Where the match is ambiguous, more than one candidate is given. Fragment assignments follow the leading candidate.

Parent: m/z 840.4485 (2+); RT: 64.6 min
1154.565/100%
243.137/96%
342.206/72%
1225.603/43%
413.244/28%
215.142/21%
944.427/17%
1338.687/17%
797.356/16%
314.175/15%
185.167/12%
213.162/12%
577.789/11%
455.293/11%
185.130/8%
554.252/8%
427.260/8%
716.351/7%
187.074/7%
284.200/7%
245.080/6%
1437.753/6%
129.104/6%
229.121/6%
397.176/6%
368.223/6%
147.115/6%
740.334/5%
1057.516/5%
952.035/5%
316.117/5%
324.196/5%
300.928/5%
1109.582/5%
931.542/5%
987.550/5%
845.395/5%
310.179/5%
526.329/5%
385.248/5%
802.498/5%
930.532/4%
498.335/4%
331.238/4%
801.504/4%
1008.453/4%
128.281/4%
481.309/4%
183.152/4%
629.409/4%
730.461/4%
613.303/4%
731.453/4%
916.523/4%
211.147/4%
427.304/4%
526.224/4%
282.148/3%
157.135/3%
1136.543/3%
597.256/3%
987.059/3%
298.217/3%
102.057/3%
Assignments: 102.057 immonium E | 129.104 y1-H2O | 147.115 y1 | 157.135 internal IA-CO | 183.152 internal PL-CO | 185.130 internal IA | 185.167 internal VI-CO | 211.147 internal PL | 213.162 internal VI | 215.142 a2 | 229.121 internal EV | 243.137 b2 | 245.080 internal DE | 284.200 internal VIA | 310.179 y2 | 324.196 b3-H2O | 342.206 b3 | 413.244 internal EVIA | 455.293 b4 | 498.335 a5 | 526.329 b5 | 554.252 y4 | 577.789 y9^2 | 613.303 y10^2 | 716.351 internal PLFGWD | 740.334 y5 | 797.356 y6 | 944.427 y7 | 1057.516 y8 | 1154.565 y9 | 1225.603 y10 | 1338.687 y11 | 1437.753 y12
Peptide call: LEVIAPLFGWDEYK
Confidence: secure, 99%
Elemental formula: C82H118N16O22; Precursor mass error: +13.0 ppm; Matched intensity: 79%; Bonds covered: 11 of 13; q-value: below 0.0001; Precursor neutral mass: 1678.882 Da; Order taken from the database: L1-E2, D11-E12

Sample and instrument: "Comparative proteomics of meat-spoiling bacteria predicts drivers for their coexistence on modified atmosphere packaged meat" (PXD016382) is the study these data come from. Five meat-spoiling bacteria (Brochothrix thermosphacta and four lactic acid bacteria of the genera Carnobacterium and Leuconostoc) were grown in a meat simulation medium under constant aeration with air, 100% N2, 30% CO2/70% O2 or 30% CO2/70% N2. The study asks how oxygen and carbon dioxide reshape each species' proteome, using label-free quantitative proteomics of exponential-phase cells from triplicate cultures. Cleavage enzyme: trypsin. Instrument: Q Exactive HF-X, HCD.